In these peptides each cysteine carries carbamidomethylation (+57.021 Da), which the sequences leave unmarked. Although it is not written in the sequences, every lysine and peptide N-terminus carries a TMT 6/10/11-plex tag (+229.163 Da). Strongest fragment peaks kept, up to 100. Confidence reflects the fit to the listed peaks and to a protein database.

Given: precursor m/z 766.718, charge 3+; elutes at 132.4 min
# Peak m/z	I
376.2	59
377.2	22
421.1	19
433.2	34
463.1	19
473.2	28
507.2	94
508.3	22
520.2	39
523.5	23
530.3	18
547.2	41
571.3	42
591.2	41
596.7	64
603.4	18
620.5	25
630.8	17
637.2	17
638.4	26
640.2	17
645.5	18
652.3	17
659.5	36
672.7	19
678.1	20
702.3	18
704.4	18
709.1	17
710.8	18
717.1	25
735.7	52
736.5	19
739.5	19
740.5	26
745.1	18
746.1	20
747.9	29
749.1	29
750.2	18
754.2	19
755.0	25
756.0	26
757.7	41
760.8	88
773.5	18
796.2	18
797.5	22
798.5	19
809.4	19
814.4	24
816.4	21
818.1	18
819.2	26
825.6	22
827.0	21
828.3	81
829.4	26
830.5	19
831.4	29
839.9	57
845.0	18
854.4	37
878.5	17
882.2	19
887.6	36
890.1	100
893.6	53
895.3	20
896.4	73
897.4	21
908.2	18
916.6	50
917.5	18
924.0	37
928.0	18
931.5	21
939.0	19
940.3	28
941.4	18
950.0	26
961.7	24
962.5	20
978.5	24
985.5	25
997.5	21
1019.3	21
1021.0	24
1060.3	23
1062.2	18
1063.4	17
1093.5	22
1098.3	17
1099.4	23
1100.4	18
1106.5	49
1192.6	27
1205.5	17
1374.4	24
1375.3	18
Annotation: 520.2 y4+, 591.2 y5+ +A, 704.4 y6+ +L, 819.2 y7+ +D, 1106.5 y10+ +SEA, 1205.5 y11+ +V, 603.4 y11++, 735.7 y14++ +PPA, 985.5 y18++, 571.3 b3+ +VEI, 828.3 b5+ +PC, 1093.5 b8+ +PPA, 1192.6 b9+ +V, 596.7 b9++, 740.5 b12++ +SEA, 854.4 b14++ +DL, 890.1 b15++ +A, 940.3 b16++ +T, 760.8 precursor-H2O+++, 829.4 b5+ 13C
Assignment: VEIPCPPAVSEADLATDER
Assignment confidence: very strong, 99%
Also possible: none close
Mods: only the fixed ones | Chemical formula: C95[13C]4H161N24[15N]O35S | Calculated monoisotopic mass: 2297.1412 Da | Bond coverage: 10 of 18 | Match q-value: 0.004 | Protein: Microtubule-associated protein 2 (MAP2, P11137) | Precursor neutral mass: 2297.132 Da | Cleavage: one end was not made by the enzyme | Stretches of unproven order: E2-I3, P4-C5, P6-A8, S10-A12, D17-R19

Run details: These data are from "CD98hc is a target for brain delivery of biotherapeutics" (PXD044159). Organism(s): Homo sapiens. Digested with trypsin. For these measurements the instrument was Orbitrap Fusion and fragmentation was done by CID. Fragment tolerance: 0.5 m/z.